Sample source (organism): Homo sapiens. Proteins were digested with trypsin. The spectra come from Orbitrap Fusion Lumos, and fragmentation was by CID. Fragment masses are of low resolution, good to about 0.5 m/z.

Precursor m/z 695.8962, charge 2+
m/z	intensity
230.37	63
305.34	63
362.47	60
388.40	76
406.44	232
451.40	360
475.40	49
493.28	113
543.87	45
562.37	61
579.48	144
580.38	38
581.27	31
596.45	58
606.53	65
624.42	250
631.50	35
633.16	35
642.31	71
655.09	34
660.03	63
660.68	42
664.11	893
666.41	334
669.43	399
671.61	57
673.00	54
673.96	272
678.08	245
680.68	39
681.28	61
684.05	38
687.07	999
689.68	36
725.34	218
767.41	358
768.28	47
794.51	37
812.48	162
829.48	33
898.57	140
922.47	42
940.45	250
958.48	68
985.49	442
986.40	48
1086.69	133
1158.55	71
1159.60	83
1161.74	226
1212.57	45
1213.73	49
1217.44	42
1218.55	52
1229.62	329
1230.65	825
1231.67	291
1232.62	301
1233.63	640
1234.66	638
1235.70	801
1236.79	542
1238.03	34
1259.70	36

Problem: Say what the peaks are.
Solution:
| m/z | ion |
|---|---|
| 406.44 | b1 |
| 451.40 | y1 |
| 475.40 | b2-18 |
| 493.28 | b2 |
| 562.37 | y2-17 |
| 579.48 | y2 |
| 580.38 | y2+i |
| 596.45 | a3 |
| 606.53 | b3-18 |
| 624.42 | b3 |
| 666.41 | y3 |
| 687.07 | parent-18(2+) |
| 725.34 | b4 |
| 767.41 | y4 |
| 768.28 | y4+i |
| 794.51 | b5-18 |
| 812.48 | b5 |
| 898.57 | y5 |
| 922.47 | b6-18 |
| 940.45 | b6 |
| 985.49 | y6 |
| 986.40 | y6+i |

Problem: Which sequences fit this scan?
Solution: [TMTpro]-TSMTSQK[TMTpro] (99%)

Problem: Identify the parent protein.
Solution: Transforming acidic coiled-coil-containing protein 1 (TACC1, O75410), residues 659 to 665.

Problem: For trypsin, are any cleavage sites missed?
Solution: No site was missed.